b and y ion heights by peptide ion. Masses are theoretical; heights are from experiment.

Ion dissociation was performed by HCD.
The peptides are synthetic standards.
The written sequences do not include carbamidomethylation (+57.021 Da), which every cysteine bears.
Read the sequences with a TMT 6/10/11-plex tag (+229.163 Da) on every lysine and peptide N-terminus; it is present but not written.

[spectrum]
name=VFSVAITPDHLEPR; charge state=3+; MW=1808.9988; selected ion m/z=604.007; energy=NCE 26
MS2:
    [175.119,3] <y1>
    [272.172,82] <y2>
    [326.182,19] <y5++>
    [329.239,3] <b1>
    [383.696,3] <y6++>
    [401.214,8] <y3>
    [432.222,99] <y7++>
    [476.307,2] <b2>
    [482.746,46] <y8++>
    [514.298,11] <y4>
    [539.288,8] <y9++>
    [563.339,10] <b3>
    [574.807,6] <y10++>
    [648.861,13] <b10++>
    [651.357,18] <y5>
    [662.407,34] <b4>
    [705.403,10] <b11++>
    [733.445,93] <b5>
    [741.391,2] <y13++>
    [766.384,8] <y6>
    [769.924,72] <b12++>
    [846.529,38] <b6>
    [863.437,100] <y7>
    [947.576,28] <b7>
    [964.485,25] <y8>
    [1077.569,5] <y9>
    [1148.606,2] <y10>
    [1159.656,3] <b9>

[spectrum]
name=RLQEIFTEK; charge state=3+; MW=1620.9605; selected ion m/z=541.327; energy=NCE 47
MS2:
    [193.639,22] <b1++>
    [250.181,7] <b2++>
    [314.211,27] <b3++>
    [376.276,80] <y1>
    [378.732,100] <b4++>
    [386.271,19] <b1>
    [435.274,22] <b5++>
    [499.355,37] <b2>
    [505.318,48] <y2>
    [508.808,12] <b6++>
    [559.332,3] <b7++>
    [606.366,62] <y3>
    [623.853,2] <b8++>
    [627.414,13] <b3>
    [753.434,29] <y4>
    [756.457,42] <b4>
    [866.518,4] <y5>
    [869.541,10] <b5>
    [1016.609,3] <b6>

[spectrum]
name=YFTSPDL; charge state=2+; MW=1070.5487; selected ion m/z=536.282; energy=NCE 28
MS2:
    [132.102,15] <y1>
    [247.129,6] <y2>
    [344.182,72] <y3>
    [393.234,9] <b1>
    [431.214,6] <y4>
    [540.302,16] <b2>
    [641.350,25] <b3>
    [728.382,100] <b4>
    [940.461,37] <b6>

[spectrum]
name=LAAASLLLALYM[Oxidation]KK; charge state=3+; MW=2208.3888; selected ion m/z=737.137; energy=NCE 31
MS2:
    [343.254,89] <b1>
    [367.270,10] <y2++>
    [376.276,66] <y1>
    [414.291,42] <b2>
    [440.788,12] <y3++>
    [485.328,41] <b3>
    [522.320,40] <y4++>
    [556.366,33] <b4>
    [578.862,42] <y5++>
    [614.380,32] <y6++>
    [643.398,38] <b5>
    [670.922,27] <y7++>
    [727.464,23] <y8++>
    [733.534,30] <y2>
    [756.482,77] <b6>
    [784.007,12] <y9++>
    [827.523,24] <y10++>
    [863.041,32] <y11++>
    [869.566,100] <b7>
    [880.569,30] <y3>
    [898.560,38] <y12++>
    [917.567,31] <b13++>
    [934.078,98] <y13++>
    [982.650,57] <b8>
    [1043.632,63] <y4>
    [1053.687,69] <b9>
    [1156.716,36] <y5>
    [1166.771,30] <b10>
    [1227.754,39] <y6>
    [1340.838,9] <y7>

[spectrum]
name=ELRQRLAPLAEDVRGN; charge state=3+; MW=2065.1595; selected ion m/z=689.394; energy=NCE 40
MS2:
    [133.061,7] <y1>
    [190.082,4] <y2>
    [314.703,2] <b3++>
    [346.183,4] <y3>
    [359.213,15] <b1>
    [445.252,100] <y4>
    [456.782,8] <b5++>
    [472.297,6] <b2>
    [513.325,3] <b6++>
    [548.843,4] <b7++>
    [560.279,7] <y5>
    [628.398,5] <b3>
    [653.911,4] <b9++>
    [753.951,11] <b11++>
    [756.457,2] <b4>
    [760.358,7] <y7>
    [811.465,45] <b12++>
    [860.999,4] <b13++>
    [873.442,3] <y8>
    [970.495,11] <y9>
    [1041.532,4] <y10>
    [1154.616,3] <y11>

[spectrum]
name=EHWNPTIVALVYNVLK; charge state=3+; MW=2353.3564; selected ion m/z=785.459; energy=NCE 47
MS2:
    [341.679,13] <b3++>
    [359.213,14] <b1>
    [376.276,39] <y1>
    [398.701,100] <b4++>
    [447.227,23] <b5++>
    [489.360,39] <y2>
    [496.272,49] <b2>
    [497.751,30] <b6++>
    [554.293,8] <b7++>
    [588.428,11] <y3>
    [603.827,6] <b8++>
    [639.346,3] <b9++>
    [682.351,21] <b3>
    [702.471,10] <y4>
    [796.394,58] <b4>
    [865.534,10] <y5>
    [893.447,1] <b5>
    [964.603,3] <y6>
    [994.494,4] <b6>
    [1107.578,3] <b7>
    [1206.647,1] <b8>

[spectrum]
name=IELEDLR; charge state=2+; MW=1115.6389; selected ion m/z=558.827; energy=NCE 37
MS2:
    [175.119,19] <y1>
    [288.203,100] <y2>
    [343.254,10] <b1>
    [403.230,3] <y3>
    [472.297,13] <b2>
    [585.381,7] <b3>
    [645.357,3] <y5>
    [714.424,9] <b4>
    [774.399,3] <y6>
    [829.450,64] <b5>

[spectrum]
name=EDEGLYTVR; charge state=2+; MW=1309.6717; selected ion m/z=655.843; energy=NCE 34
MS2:
    [175.119,100] <y1>
    [274.187,12] <y2>
    [359.213,27] <b1>
    [375.235,8] <y3>
    [474.240,72] <b2>
    [538.298,8] <y4>
    [603.282,25] <b3>
    [651.382,4] <y5>
    [660.304,36] <b4>
    [708.404,31] <y6>
    [773.388,73] <b5>
    [837.446,48] <y7>
    [936.451,35] <b6>
    [952.473,19] <y8>
    [1037.499,21] <b7>
    [1136.567,14] <b8>

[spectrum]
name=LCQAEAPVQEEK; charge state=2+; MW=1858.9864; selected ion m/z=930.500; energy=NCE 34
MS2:
    [343.254,58] <b1>
    [376.276,60] <y1>
    [479.774,2] <y6++>
    [503.285,36] <b2>
    [505.318,44] <y2>
    [631.344,41] <b3>
    [634.361,28] <y3>
    [702.381,45] <b4>
    [762.419,33] <y4>
    [831.423,100] <b5>
    [861.488,6] <y5>
    [902.460,88] <b6>
    [958.541,98] <y6>
    [999.513,4] <b7>
    [1029.578,40] <y7>
    [1098.582,14] <b8>
    [1158.620,17] <y8>
    [1226.640,8] <b9>
    [1229.657,15] <y9>
    [1355.683,6] <b10>
    [1357.716,5] <y10>
    [1484.725,5] <b11>
    [1517.747,8] <y11>

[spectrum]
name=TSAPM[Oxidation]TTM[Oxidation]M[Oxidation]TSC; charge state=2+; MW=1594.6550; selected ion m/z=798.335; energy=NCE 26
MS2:
    [179.048,30] <y1>
    [266.081,38] <y2>
    [331.218,6] <b1>
    [367.128,16] <y3>
    [418.250,8] <b2>
    [489.287,100] <b3>
    [514.164,18] <y4>
    [661.199,23] <y5>
    [733.375,29] <b5>
    [762.247,11] <y6>
    [834.423,22] <b6>
    [863.294,7] <y7>
    [935.471,41] <b7>
    [1082.506,33] <b8>
    [1107.383,20] <y9>
    [1229.541,14] <b9>
    [1330.589,10] <b10>

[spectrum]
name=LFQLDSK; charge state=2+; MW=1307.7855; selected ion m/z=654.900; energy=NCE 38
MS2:
    [343.254,64] <b1>
    [376.276,17] <y1>
    [463.308,100] <y2>
    [490.323,31] <b2>
    [578.335,28] <y3>
    [618.381,33] <b3>
    [691.419,28] <y4>
    [731.465,14] <b4>
    [819.477,17] <y5>
    [846.492,44] <b5>
    [933.524,6] <b6>
    [966.546,33] <y6>